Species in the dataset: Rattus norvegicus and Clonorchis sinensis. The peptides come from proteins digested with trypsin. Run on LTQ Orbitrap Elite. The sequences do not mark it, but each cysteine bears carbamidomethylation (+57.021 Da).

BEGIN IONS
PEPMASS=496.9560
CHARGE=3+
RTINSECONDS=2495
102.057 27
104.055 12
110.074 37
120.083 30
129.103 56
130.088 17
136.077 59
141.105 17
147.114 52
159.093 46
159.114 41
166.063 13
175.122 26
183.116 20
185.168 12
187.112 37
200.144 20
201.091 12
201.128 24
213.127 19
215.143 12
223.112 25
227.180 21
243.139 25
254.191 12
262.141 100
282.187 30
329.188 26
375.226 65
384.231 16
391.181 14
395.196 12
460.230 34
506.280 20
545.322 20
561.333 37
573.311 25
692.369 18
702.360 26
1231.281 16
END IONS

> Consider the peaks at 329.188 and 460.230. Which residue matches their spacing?
The interval measures 131.042 and matches methionine (M), residue mass 131.040.

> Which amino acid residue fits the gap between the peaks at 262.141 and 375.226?
The residue matching the gap of 113.085 is leucine or isoleucine (L/I), residue mass 113.084.

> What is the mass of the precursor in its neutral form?
The neutral mass is 1487.846 Da, from (m/z − 1.00728) × 3.

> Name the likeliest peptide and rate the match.
1. KAEMLELLSVLDK | 99%

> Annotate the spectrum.
y_2: 262.141
y_3: 375.226
y_1-H2O: 129.103
y_1: 147.114
y_5: 561.333
b_4: 460.230
Imm-E: 102.057
b_3: 329.188
b_6: 702.360
b_5: 573.311
b_2-NH3: 183.116
b_2: 200.144
a_5: 545.322
y_1-NH3: 130.088
Imm-M: 104.055